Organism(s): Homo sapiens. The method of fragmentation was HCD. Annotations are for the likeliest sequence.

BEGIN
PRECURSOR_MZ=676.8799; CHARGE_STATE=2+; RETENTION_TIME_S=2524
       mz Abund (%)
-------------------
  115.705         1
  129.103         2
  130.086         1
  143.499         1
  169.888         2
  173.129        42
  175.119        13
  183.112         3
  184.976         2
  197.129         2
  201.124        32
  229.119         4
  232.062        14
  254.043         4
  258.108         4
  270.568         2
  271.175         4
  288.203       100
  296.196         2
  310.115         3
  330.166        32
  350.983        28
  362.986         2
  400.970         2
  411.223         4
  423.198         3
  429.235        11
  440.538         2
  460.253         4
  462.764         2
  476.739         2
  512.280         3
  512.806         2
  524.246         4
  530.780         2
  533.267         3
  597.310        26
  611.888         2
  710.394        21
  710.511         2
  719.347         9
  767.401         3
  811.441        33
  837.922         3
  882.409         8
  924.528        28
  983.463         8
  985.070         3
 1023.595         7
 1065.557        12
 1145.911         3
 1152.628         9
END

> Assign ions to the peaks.
173.129,a2
175.119,y1
183.112,b2-H2O
201.124,b2
229.119,EV internal
271.175,y2-NH3
288.203,y2
310.115,HGD internal
330.166,b3
411.223,b4-H2O
423.198,LHGD internal
429.235,b4
460.253,y4
462.764,y8++
597.310,y5
710.394,y6
811.441,y7
924.528,y8
1023.595,y9
1065.557,b10
1152.628,y10

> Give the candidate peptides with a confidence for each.
SIEVLTLHGDIR
Match probability: 99%

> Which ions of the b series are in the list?
b2, b3, b4 and b10.